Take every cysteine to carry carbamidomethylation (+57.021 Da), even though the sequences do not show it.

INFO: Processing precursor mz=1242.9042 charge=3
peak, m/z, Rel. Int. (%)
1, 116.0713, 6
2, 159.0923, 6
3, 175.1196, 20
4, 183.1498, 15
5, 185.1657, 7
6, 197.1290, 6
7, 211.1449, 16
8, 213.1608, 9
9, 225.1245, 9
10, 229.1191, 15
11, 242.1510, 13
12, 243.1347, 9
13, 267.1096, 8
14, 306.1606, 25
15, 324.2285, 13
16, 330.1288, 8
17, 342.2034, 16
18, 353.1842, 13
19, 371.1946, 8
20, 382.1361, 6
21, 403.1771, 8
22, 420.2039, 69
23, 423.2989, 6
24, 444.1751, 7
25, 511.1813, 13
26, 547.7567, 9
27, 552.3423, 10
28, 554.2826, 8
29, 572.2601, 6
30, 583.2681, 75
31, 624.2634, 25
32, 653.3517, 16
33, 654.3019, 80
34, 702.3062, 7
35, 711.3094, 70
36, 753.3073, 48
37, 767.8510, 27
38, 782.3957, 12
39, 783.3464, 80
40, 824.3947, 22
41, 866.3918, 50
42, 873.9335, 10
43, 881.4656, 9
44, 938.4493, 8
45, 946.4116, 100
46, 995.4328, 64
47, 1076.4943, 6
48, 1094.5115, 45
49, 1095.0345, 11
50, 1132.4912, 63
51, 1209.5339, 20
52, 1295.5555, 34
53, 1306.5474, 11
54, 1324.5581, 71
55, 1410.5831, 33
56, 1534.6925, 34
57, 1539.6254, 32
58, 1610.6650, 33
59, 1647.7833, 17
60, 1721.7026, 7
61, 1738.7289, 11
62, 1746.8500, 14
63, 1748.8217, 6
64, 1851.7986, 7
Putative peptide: HEDELELEVDDPLLVELQAEDYWYEAYNMR
Conf.: 99%
Mods: none
Formula: C166H240N38O58S
Theoretical neutral mass: 3725.6719 Da
Precursor mass error: +5.1 ppm
Species: Homo sapiens
Precursor neutral mass: 3725.691 Da
Order not shown by the fragments: H1-E2
Fragment ions: y1 = 175.12, y2 = 306.16, y3 = 420.20, y4 = 583.27, y5 = 654.30, y6 = 783.35, y7 = 946.41, y8 = 1132.49, y9 = 1295.56, y10 = 1410.58, y11 = 1539.63, y12 = 1610.67, y13 = 1738.73, y14 = 1851.80, b2 = 267.11, b3 = 382.14, b4 = 511.18, b5 = 624.26, b6 = 753.31, b7 = 866.39, b8 = 995.43, b9 = 1094.51, b9(2+) = 547.76, b10 = 1209.53, b11 = 1324.56, b12(2+) = 711.31, b13 = 1534.69, b13(2+) = 767.85, b14 = 1647.78, b14(2+) = 824.39, b15 = 1746.85, b15(2+) = 873.93, b16(2+) = 938.45, y3-NH3 = 403.18, y13-NH3 = 1721.70, b9-H2O = 1076.49, b11-H2O = 1306.55, b12-H2O(2+) = 702.31, internal PL-CO = 183.15, internal LV-CO = 185.17, internal PL = 211.14, internal LV = 213.16, internal EL-H2O = 225.12, internal EV = 229.12, internal LQ = 242.15, internal EL = 243.13, internal PLL = 324.23, internal VDD = 330.13, internal LEV = 342.20, internal ELQ-H2O = 353.18, internal ELQ = 371.19, internal PLLV = 423.30, internal QAED = 444.18, internal PLLVE = 552.34, imm. W = 159.09

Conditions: Taxonomy: Homo sapiens. Proteins were cut into peptides with trypsin. The fragmentation method was HCD.